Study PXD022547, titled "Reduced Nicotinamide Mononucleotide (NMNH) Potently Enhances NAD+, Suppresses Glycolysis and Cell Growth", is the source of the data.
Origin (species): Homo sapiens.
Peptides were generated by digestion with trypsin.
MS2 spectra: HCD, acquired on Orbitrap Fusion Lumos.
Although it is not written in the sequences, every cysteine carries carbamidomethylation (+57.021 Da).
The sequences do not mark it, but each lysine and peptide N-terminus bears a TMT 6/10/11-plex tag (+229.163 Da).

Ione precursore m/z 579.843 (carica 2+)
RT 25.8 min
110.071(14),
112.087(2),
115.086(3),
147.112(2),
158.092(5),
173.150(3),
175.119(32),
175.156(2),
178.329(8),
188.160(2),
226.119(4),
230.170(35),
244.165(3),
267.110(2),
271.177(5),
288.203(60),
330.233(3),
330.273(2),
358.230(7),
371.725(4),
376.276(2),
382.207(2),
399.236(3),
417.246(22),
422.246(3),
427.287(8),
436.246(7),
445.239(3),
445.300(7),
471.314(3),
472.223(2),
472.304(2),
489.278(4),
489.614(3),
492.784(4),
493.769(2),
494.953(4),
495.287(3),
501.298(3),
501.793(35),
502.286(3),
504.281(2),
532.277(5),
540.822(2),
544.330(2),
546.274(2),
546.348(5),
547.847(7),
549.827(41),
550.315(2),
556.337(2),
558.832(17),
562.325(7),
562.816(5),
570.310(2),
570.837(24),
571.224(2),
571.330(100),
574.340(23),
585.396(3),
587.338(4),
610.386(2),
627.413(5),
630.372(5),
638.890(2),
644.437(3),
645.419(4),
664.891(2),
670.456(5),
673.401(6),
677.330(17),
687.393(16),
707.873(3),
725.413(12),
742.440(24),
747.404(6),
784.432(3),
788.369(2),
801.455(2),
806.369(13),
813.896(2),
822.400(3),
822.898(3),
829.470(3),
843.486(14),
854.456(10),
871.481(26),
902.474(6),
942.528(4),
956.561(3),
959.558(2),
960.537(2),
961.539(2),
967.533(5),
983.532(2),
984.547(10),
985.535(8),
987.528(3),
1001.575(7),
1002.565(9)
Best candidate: QLRDELR
Certainty: near certain
Molecular formula: C46[13C]4H88N15[15N]O15; Monoisotopic mass: 1157.6720 Da; Explained intensity: 50%; Bonds covered: 6 of 6; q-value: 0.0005; Protein match: Transcriptional repressor p66-beta (GATAD2B, Q8WXI9); Protein's organism: Homo sapiens; Measured neutral mass: 1157.671 Da
Ions assigned:
mz,ion
112.087,imm. R-NH3
158.092,y1-NH3
175.119,y1
230.170,cleaved tag
271.177,y2-NH3
288.203,y2
330.233,a1
358.230,b1
371.725,b4^2
399.236,y3-H2O
417.246,y3
436.246,b5^2
471.314,b2
492.784,b6^2
532.277,y4
570.837,prec-H2O^2
571.330,prec-NH3^2
610.386,b3-NH3
627.413,b3
725.413,b4-NH3
742.440,b4
784.432,y6-NH3
801.455,y6
843.486,a5
854.456,b5-NH3
871.481,b5
967.533,b6-NH3